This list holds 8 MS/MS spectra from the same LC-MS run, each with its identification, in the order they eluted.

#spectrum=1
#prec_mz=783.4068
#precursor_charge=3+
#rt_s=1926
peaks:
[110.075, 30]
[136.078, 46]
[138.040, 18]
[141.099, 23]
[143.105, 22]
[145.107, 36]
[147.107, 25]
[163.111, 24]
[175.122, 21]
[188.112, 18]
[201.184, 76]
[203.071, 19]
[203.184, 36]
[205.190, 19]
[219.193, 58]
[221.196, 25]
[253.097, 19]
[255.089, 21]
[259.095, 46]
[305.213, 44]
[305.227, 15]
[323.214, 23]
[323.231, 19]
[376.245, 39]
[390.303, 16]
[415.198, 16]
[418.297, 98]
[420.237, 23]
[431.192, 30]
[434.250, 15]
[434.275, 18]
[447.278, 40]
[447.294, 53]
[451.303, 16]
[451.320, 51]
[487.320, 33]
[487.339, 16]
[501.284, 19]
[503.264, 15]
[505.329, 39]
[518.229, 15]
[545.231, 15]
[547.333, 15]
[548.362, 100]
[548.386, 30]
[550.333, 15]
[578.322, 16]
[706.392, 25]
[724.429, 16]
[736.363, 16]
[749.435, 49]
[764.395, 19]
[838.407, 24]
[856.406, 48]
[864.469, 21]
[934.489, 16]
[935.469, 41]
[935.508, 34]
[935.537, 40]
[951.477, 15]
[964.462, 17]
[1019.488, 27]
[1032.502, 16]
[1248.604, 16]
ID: [iTRAQ8plex]-LSPFADFADSEDSNPK[iTRAQ8plex]
How sure: 0.90
Calculated mass: 2347.1793 Da
Explained intensity: 28%
Backbone bonds with an ion: 7 of 15
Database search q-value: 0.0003
Measured neutral mass: 2347.199 Da
Residues the ladder does not order: P3-F4, A5-D6, F7-E11, D12-N14
Peak labels:
| m/z | ion |
|---|---|
| 548.362 | y2+ |
| 418.297 | b1+ |
| 451.320 | y1+ |
| 749.435 | b4+ |
| 305.213 | intact tag |
| 505.329 | b2+ |
| 935.508 | b6+ |
| 487.320 | b2-H2O+ |
| 431.192 | internal PFAD |
| 864.469 | y5+ |
| 390.303 | a1+ |
| 1248.604 | y9-H2O+ |

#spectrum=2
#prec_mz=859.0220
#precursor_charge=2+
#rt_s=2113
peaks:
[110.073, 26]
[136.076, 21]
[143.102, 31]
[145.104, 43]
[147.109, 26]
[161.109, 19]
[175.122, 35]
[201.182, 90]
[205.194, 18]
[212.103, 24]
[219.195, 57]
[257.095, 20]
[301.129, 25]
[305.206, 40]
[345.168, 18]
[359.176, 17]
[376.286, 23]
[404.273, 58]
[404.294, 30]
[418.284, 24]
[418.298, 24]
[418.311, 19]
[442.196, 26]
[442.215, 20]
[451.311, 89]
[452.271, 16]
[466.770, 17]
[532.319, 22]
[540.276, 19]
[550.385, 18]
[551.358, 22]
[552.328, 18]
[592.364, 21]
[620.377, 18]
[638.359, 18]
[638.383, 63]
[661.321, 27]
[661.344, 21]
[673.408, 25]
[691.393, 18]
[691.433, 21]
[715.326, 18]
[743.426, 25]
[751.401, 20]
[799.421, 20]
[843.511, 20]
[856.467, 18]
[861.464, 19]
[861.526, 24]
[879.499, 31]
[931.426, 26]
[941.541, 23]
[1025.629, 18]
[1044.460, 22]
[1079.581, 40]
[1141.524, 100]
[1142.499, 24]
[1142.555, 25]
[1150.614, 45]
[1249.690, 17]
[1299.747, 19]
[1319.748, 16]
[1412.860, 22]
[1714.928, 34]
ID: [iTRAQ8plex]-LSSVLGIYEK[iTRAQ8plex]
How sure: 0.99
Calculated mass: 1716.0283 Da
Explained intensity: 13%
Backbone bonds with an ion: 6 of 9
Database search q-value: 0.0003
Measured neutral mass: 1716.029 Da
Residues the ladder does not order: L5-G6, Y8-E9
Peak labels:
| m/z | ion |
|---|---|
| 451.311 | y1+ |
| 743.426 | y3+ |
| 418.298 | b1+ |
| 861.526 | b6+ |
| 136.076 | imm. Y |
| 592.364 | b3+ |
| 691.433 | b4+ |
| 1299.747 | y9+ |
Likely interfering peptide: [iTRAQ8plex]-VFSPGSAEAVALPNPGDYHWR/3 at m/z 858.79, with b3+ 638.383, y4+ 661.321, y9+ 1141.524, b9+ 1150.614

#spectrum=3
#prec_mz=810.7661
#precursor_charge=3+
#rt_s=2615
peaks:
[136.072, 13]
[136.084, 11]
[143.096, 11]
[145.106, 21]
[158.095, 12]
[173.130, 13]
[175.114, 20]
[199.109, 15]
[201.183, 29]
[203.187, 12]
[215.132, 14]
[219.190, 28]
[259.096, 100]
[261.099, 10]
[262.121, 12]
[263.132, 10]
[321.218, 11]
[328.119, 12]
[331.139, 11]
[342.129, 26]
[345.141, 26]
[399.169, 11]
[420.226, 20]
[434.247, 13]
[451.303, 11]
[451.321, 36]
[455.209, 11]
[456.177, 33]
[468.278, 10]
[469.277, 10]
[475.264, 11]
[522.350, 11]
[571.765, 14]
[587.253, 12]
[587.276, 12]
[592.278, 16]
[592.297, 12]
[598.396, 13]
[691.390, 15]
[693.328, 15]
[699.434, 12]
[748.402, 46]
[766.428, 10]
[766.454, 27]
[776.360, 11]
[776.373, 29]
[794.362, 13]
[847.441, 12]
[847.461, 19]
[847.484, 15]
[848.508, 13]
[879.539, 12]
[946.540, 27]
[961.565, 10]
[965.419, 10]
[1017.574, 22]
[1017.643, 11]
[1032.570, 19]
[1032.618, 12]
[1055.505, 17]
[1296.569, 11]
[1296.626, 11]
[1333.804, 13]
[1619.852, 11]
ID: [iTRAQ8plex]-DGDTTFNSATVAVVGANFLAR
How sure: 0.90
Calculated mass: 2429.2494 Da
Explained intensity: 21%
Backbone bonds with an ion: 8 of 20
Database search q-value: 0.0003
Measured neutral mass: 2429.276 Da
Residues the ladder does not order: D1-D3, T5-N7, S8-V11, A16-R21
Peak labels:
| m/z | ion |
|---|---|
| 748.402 | y7+ |
| 776.373 | b5-H2O+ |
| 946.540 | y9+ |
| 1017.574 | y10+ |
| 1055.505 | b7+ |
| 847.484 | y8+ |
| 691.390 | y6+ |
| 693.328 | b4+ |
| 592.297 | b3+ |
| 158.095 | y1-NH3+ |
| 1296.626 | b10-H2O+ |
| 1619.852 | y16-NH3+ |

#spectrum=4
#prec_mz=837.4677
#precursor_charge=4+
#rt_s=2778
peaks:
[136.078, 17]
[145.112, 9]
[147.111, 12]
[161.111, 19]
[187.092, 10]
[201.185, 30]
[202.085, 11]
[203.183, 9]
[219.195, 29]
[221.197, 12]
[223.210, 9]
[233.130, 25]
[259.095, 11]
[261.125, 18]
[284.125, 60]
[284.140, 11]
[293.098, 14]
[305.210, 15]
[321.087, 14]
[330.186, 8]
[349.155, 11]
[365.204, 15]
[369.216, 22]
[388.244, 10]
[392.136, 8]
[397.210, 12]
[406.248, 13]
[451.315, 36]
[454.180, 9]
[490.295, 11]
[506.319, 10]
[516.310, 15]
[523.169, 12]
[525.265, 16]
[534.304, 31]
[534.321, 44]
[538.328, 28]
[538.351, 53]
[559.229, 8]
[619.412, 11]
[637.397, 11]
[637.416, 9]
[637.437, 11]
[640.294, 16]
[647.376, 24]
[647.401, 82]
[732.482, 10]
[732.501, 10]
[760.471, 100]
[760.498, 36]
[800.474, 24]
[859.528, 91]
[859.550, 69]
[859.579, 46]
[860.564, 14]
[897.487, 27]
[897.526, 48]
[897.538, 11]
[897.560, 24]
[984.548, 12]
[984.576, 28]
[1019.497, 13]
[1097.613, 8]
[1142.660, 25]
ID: [iTRAQ8plex]-TQILVPADIQDSSASASNFLSPYVSK[iTRAQ8plex]
How sure: 0.90
Calculated mass: 3345.7918 Da
Explained intensity: 40%
Backbone bonds with an ion: 11 of 25
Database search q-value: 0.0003
Measured neutral mass: 3345.842 Da
Residues the ladder does not order: T1-Q2, P6-D8, I9-L20
Peak labels:
| m/z | ion |
|---|---|
| 647.401 | b3+ |
| 859.550 | b5+ |
| 284.125 | internal PAD |
| 538.351 | y2+ |
| 534.321 | b2+ |
| 451.315 | y1+ |
| 760.498 | b4+ |
| 984.576 | y6+ |
| 1142.660 | b8+ |
| 800.474 | y4+ |
| 136.078 | imm. Y |
| 525.265 | internal PADIQ |
| 640.294 | internal PADIQD |
| 305.210 | intact tag |
| 516.310 | b2-H2O+ |
| 397.210 | internal PADI |
| 619.412 | a3+ |
| 897.538 | y5+ |
| 506.319 | a2+ |
| 637.416 | y3+ |

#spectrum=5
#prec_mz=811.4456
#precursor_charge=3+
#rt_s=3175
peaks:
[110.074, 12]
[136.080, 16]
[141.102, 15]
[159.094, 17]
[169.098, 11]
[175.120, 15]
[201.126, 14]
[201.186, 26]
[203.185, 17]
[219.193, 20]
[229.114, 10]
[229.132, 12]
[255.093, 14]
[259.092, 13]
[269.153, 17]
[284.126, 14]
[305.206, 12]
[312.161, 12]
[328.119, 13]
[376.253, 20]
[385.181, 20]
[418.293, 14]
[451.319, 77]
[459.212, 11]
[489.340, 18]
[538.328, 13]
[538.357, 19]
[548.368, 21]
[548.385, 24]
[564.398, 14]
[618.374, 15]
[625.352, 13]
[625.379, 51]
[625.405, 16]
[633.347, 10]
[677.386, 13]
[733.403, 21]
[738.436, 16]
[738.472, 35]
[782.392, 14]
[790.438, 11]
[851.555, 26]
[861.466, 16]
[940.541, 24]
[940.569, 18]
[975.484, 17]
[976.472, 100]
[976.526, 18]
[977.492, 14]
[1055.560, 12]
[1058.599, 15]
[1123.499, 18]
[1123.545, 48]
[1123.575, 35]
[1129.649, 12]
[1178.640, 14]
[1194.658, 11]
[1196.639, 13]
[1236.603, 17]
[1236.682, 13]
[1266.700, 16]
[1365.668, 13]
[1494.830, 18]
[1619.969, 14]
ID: [iTRAQ8plex]-AIEDGADFIETDILSSK[iTRAQ8plex]
How sure: 0.99
Calculated mass: 2431.2944 Da
Explained intensity: 40%
Backbone bonds with an ion: 14 of 16
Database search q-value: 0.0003
Measured neutral mass: 2431.315 Da
Residues the ladder does not order: I9-E10, T11-D12
Peak labels:
| m/z | ion |
|---|---|
| 976.472 | b7+ |
| 451.319 | y1+ |
| 625.379 | y3+ |
| 1123.545 | b8+ |
| 738.472 | y4+ |
| 851.555 | y5+ |
| 733.403 | b4+ |
| 376.253 | b1+ |
| 538.357 | y2+ |
| 489.340 | b2+ |
| 861.466 | b6+ |
| 618.374 | b3+ |
| 1178.640 | y8-H2O+ |
| 1365.668 | b10+ |
| 459.212 | internal IETD |
| 790.438 | b5+ |

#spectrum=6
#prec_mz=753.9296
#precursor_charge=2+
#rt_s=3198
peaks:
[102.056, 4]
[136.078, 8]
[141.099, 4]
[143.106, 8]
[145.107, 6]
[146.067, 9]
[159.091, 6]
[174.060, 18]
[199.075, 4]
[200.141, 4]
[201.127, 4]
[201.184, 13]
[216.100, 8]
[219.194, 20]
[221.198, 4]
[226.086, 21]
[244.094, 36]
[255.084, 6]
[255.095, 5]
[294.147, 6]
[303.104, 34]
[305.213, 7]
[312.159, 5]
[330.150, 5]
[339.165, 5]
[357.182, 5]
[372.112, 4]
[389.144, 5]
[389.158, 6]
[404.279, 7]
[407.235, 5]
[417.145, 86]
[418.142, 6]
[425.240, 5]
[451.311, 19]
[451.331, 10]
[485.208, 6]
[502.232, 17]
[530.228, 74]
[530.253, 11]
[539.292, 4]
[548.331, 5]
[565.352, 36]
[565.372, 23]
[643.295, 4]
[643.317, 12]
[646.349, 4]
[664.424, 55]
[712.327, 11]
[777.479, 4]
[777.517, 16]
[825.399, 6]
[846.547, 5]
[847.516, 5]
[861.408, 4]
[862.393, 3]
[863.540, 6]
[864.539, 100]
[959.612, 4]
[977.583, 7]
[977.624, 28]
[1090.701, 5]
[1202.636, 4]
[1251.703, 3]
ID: [Acetyl]-MENLISLVNK[iTRAQ8plex]
How sure: 0.99
Calculated mass: 1505.8430 Da
Explained intensity: 67%
Backbone bonds with an ion: 9 of 9
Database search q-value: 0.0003
Measured neutral mass: 1505.845 Da
Residues the ladder does not order: none
Peak labels:
| m/z | ion |
|---|---|
| 864.539 | y5+ |
| 417.145 | b3+ |
| 530.228 | b4+ |
| 664.424 | y3+ |
| 565.352 | y2+ |
| 244.094 | internal EN |
| 303.104 | b2+ |
| 977.624 | y6+ |
| 451.311 | y1+ |
| 174.060 | b1+ |
| 502.232 | a4+ |
| 777.517 | y4+ |
| 643.317 | b5+ |
| 712.327 | b6-H2O+ |
| 305.213 | intact tag |
| 389.144 | a3+ |
| 846.547 | y5-H2O+ |
| 1090.701 | y7+ |
| 548.331 | y2-NH3+ |
| 847.516 | y5-NH3+ |
| 102.056 | imm. E |
| 959.612 | y6-H2O+ |

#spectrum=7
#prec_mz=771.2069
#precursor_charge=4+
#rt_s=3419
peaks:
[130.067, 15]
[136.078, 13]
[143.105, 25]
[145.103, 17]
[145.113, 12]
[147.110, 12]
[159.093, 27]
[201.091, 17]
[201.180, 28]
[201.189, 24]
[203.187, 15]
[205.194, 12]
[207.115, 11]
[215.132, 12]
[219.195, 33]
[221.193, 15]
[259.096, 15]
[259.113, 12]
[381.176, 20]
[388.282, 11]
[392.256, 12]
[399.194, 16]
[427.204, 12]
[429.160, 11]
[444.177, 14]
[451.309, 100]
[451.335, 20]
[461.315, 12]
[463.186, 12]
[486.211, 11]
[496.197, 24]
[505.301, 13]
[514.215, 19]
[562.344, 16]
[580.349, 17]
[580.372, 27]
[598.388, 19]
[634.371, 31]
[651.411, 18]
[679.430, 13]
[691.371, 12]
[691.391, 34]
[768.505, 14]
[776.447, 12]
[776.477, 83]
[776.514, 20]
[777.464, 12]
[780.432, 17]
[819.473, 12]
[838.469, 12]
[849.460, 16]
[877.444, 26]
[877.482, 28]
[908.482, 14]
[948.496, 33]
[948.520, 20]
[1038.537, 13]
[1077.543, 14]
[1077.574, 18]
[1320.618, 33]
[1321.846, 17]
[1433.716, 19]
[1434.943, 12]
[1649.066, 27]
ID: [iTRAQ8plex]-SLEGWAEENILTLLK[iTRAQ8plex]PVEK[iTRAQ8plex]
How sure: 0.99
Calculated mass: 3080.7890 Da
Explained intensity: 40%
Backbone bonds with an ion: 14 of 18
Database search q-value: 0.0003
Measured neutral mass: 3080.798 Da
Residues the ladder does not order: S1-E3, E8-N9, L14-K15
Peak labels:
| m/z | ion |
|---|---|
| 451.309 | y1+ |
| 776.477 | y4+ |
| 691.391 | b4+ |
| 1320.618 | b9+ |
| 634.371 | b3+ |
| 877.482 | b5+ |
| 580.372 | y2+ |
| 1649.066 | y9+ |
| 159.093 | imm. W |
| 948.520 | b6+ |
| 1433.716 | b10+ |
| 1321.846 | y6+ |
| 562.344 | y2-H2O+ |
| 1077.543 | b7+ |
| 768.505 | y8++ |
| 679.430 | y3+ |
| 1434.943 | y7+ |

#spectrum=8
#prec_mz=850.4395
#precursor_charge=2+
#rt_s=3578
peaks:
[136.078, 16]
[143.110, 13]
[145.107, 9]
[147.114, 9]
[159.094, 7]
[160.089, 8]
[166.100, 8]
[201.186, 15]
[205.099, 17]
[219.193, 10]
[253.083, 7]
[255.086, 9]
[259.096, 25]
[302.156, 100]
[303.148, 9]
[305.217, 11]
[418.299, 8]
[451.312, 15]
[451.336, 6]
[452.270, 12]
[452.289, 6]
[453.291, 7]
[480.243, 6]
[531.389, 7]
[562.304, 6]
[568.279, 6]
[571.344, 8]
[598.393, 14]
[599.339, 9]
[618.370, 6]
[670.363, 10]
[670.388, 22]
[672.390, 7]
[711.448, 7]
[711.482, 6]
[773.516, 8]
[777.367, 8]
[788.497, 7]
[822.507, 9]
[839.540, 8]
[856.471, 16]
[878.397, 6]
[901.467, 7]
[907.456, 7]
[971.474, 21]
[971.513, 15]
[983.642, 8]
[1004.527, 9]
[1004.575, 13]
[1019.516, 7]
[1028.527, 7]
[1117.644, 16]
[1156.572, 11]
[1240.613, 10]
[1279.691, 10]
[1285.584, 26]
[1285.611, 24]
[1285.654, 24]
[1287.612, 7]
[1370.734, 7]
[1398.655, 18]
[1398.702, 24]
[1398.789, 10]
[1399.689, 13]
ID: [iTRAQ8plex]-FFAWDGQEIPW
How sure: 0.99
Calculated mass: 1698.8349 Da
Explained intensity: 34%
Backbone bonds with an ion: 10 of 10
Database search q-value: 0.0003
Measured neutral mass: 1698.864 Da
Residues the ladder does not order: none
Peak labels:
| m/z | ion |
|---|---|
| 302.156 | y2+ |
| 1398.702 | b9+ |
| 1285.611 | b8+ |
| 670.388 | b3+ |
| 971.474 | b5+ |
| 205.099 | y1+ |
| 856.471 | b4+ |
| 1156.572 | b7+ |
| 599.339 | b2+ |
| 571.344 | a2+ |
| 1028.527 | b6+ |
| 159.094 | imm. W |
| 452.289 | b1+ |

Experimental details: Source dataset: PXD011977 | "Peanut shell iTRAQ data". Organism: Arachis hypogaea. Experimental condition: run type: fraction series; material: shell; extract: high-pH reversed-phase peptide fraction; itraq channels: mixed treatment conditions. The proteins were cleaved with trypsin. Instrument of acquisition: TripleTOF 5600.